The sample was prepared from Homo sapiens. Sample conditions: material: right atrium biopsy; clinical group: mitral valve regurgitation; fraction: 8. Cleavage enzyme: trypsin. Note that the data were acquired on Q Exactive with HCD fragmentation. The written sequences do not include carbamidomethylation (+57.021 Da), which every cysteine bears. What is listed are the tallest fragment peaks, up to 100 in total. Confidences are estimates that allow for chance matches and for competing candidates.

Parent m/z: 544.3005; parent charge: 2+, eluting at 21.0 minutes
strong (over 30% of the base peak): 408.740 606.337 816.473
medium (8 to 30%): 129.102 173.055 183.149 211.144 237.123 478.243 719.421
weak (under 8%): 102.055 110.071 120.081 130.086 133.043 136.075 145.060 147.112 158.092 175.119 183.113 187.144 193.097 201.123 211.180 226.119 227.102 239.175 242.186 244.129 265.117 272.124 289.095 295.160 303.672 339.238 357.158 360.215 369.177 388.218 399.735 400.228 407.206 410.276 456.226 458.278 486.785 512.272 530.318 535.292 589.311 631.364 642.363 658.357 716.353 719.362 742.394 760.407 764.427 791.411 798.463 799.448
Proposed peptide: DGVPLKATMR 0.99
Mass error: +0.8 ppm; Share of listed intensity explained: 82%; Bond coverage: 8 of 9; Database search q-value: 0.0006; Stretches of unproven order: T8-M9
Annotated peaks:
ion	m/z
a(2)+	145.060
y(1)-NH3+	158.092
b(2)+	173.055
y(1)+	175.119
internal-PL-CO	183.149
internal-PL	211.144
internal-LK	242.186
a(3)+	244.129
b(3)+	272.124
y(5)-NH3++	295.160
y(5)++	303.672
internal-PLK	339.238
y(6)++	360.215
b(4)+	369.177
y(7)-H2O++	399.735
y(7)-NH3++	400.228
y(3)+	407.206
y(7)++	408.740
internal-PLKA	410.276
y(8)++	458.278
y(4)+	478.243
y(9)++	486.785
prec-H2O++	535.292
y(5)-NH3+	589.311
y(5)+	606.337
internal-PLKATM	642.363
y(6)+	719.421
b(8)-H2O+	764.427
y(7)-H2O+	798.463
y(7)-NH3+	799.448
y(7)+	816.473